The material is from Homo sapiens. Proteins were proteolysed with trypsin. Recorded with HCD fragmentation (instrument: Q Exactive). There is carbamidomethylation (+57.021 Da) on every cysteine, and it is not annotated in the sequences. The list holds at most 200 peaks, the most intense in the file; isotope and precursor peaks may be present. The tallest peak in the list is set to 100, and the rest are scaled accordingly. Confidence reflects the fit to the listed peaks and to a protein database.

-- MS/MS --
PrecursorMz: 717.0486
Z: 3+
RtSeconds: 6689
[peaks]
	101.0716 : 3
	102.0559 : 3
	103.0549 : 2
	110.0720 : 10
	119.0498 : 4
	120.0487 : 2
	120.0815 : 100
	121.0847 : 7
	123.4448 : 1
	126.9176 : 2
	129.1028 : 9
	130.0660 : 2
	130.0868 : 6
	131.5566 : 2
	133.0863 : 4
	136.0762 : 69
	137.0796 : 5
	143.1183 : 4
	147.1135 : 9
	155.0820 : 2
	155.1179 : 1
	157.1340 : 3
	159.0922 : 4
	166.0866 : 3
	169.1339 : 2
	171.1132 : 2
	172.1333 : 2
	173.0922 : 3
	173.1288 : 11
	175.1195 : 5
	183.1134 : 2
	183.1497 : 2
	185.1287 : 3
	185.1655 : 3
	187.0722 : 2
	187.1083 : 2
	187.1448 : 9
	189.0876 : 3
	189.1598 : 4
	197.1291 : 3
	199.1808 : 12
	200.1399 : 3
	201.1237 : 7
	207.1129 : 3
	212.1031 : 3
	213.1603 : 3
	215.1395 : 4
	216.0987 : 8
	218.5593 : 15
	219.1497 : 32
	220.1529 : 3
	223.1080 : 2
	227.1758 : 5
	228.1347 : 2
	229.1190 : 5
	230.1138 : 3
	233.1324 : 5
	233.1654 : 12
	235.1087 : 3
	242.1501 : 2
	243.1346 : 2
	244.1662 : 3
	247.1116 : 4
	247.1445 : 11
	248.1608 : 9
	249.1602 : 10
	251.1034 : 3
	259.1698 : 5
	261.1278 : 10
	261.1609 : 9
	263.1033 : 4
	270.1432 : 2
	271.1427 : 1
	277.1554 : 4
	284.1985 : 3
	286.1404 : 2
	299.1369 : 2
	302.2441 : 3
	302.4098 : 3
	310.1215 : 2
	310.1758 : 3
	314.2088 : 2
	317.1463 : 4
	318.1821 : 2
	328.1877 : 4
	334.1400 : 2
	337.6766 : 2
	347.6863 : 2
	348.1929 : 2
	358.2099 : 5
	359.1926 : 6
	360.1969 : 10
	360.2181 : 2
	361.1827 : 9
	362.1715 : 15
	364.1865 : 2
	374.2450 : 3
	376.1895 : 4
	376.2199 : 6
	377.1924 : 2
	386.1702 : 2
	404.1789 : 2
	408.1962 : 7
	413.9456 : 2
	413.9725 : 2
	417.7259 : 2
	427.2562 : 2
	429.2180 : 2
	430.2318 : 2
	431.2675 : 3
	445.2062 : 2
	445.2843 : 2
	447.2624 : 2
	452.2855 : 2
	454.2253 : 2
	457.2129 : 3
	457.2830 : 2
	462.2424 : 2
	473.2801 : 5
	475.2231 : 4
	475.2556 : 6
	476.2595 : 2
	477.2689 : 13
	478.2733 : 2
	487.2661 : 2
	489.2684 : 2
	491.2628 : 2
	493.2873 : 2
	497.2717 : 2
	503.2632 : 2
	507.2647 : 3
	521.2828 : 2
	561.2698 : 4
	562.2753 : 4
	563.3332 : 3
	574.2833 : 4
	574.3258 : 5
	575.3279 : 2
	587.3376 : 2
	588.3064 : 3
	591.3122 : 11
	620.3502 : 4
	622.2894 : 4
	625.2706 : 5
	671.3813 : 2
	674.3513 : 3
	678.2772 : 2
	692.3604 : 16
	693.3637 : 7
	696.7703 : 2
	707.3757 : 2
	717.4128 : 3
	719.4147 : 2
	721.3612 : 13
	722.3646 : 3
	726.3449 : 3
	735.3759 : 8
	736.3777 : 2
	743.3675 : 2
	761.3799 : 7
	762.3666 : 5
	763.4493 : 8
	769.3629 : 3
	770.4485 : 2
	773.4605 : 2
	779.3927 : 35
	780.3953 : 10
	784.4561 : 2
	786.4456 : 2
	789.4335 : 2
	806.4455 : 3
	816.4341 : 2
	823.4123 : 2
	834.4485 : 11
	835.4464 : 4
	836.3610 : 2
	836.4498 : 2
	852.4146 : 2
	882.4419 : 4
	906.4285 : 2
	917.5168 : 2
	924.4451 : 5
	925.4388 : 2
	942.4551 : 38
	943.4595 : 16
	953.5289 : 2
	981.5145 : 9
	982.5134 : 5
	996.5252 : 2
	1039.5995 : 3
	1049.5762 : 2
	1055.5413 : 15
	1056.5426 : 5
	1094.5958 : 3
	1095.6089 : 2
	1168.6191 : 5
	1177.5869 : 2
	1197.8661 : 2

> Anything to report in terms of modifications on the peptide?
Yes, oxidation on M6.

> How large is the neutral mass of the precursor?
Neutral mass: 2148.124 Da; formula: (m/z − 1.00728) × 3.

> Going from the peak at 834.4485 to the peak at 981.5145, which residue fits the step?
Observed 147.0660, residue mass 147.0684, matched to phenylalanine (F).

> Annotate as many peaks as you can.
y1 at 147.1135, y2 at 248.1608, y3 at 376.2199, y4 at 477.2689, y5 at 591.3122, y6 at 692.3604, y7 at 779.3927, y8 at 942.4551, y9 at 1055.5413, y10 at 1168.6191, b2 at 247.1445, b3 at 362.1715, b4 at 475.2556, b5 at 574.3258, b6 at 721.3612, b7 at 834.4485, b8 at 981.5145, b9 at 1094.5958, y1-H2O at 129.1028, y1-NH3 at 130.0868, y3-H2O at 358.2099, y3-NH3 at 359.1926, y5-NH3 at 574.2833, y6-H2O at 674.3513, y6-H2O 2+ at 337.6766, y7-H2O at 761.3799, y7-NH3 at 762.3666, y8-H2O at 924.4451, b7-CH4SO at 770.4485, b7-H2O at 816.4341, b8-CH4SO at 917.5168, a2 at 219.1497, a4 at 447.2624, a6 at 693.3637, a7 at 806.4455, internal LV-CO at 185.1655, internal ST at 189.0876, internal II-CO at 199.1808, internal DL-CO at 201.1237, internal TQ-H2O at 212.1031, internal LV at 213.1603, internal TN at 216.0987, internal YS-CO at 223.1080, internal II at 227.1758, internal DL at 229.1190, internal TQ at 230.1138, internal M(ox)L-CO at 233.1324, internal LF-CO at 233.1654, internal FD-CO at 235.1087, internal VM(ox) at 247.1116, internal IY-CO at 249.1602, internal YS at 251.1034, internal M(ox)L at 261.1278, internal LF at 261.1609, internal FD at 263.1033, internal IY at 277.1554, internal TNT-H2O at 299.1369, internal TNT at 317.1463, internal DLV at 328.1877, internal LVM(ox) at 360.1969, internal IYS at 364.1865, internal LFI at 374.2450, internal FDL at 376.1895, internal STNT at 404.1789, internal M(ox)LF at 408.1962, internal TNTQ at 445.2062, internal LVM(ox)L at 473.2801, internal DLVM(ox) at 475.2231, internal VM(ox)LF at 507.2647, internal M(ox)LFI at 521.2828, Q immonium at 101.0716, F immonium at 120.0815, Y immonium at 136.0762, F immonium isotope at 121.0847, Y immonium isotope at 137.0796, a2 isotope at 220.1529, internal FDL isotope at 377.1924, b4 isotope at 476.2595, y4 isotope at 478.2733, b5 isotope at 575.3279, b6 isotope at 722.3646, y7 isotope at 780.3953, b7 isotope at 835.4464, b7 2nd isotope at 836.4498, y8 isotope at 943.4595, b8 isotope at 982.5134, y9 isotope at 1056.5426, b9 isotope at 1095.6089

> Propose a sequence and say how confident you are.
VFDLVM(ox)LFIIYSTNTQTK
Confidence in the match: very strong, 99%